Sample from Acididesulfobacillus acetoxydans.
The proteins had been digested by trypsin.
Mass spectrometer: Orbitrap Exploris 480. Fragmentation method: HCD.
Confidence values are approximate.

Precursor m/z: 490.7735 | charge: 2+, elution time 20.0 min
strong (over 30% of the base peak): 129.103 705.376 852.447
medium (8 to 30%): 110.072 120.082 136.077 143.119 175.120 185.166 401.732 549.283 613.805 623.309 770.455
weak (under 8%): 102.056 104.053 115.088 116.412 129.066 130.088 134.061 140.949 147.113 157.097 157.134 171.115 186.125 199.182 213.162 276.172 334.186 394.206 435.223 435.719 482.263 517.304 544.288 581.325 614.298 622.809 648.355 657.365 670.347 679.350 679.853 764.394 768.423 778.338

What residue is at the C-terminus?
R = arginine.

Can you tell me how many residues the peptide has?
It contains 9 residues.

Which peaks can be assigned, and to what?
immonium M (104.053), immonium F (120.082), y1 (175.120), b2 (276.172), p-NH3(2+) (482.263), y5 (549.283), y6 (648.355), y7 (705.376), y8 (852.447)

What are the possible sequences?
KFGVGVSMR (99%)